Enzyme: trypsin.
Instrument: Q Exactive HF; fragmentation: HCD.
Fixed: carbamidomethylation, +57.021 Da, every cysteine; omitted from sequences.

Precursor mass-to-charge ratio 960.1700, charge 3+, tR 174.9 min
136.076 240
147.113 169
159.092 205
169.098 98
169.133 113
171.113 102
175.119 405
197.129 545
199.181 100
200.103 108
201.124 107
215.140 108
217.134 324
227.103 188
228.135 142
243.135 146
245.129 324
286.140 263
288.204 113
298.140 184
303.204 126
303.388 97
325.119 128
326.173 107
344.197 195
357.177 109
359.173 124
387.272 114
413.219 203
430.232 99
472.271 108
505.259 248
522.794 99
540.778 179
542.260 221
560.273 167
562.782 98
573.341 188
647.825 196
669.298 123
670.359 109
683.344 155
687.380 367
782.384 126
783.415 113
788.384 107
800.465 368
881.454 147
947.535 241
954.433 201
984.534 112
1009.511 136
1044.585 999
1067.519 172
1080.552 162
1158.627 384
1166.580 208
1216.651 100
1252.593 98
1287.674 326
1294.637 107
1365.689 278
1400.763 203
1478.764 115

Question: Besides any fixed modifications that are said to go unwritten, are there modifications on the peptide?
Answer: Modifications to report: none.

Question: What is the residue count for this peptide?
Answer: The peptide has 26 residues.

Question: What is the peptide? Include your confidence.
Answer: LGDPAEYAHLVQAIIENPFINGEVIR
Assignment confidence: 99%

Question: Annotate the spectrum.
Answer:
175.119 y1
288.204 y2
387.272 y3
573.341 y5
687.380 y6
344.197 y6^2
800.465 y7
947.535 y8
1044.585 y9
522.794 y9^2
1158.627 y10
1287.674 y11
1400.763 y12
171.113 b2
286.140 b3
954.433 b9
1067.519 b10
1166.580 b11
1294.637 b12
647.825 b12^2
1365.689 b13
683.344 b13^2
1478.764 b14
670.359 y6-17
169.098 int. PA
200.103 int. QA
215.140 int. IE-28
217.134 int. PF-28
228.135 int. VQ
243.135 int. IE
245.129 int. PF
298.140 int. PAE
357.177 int. IEN
359.173 int. NPF
669.298 int. PAEYAH
136.076 Imm-Y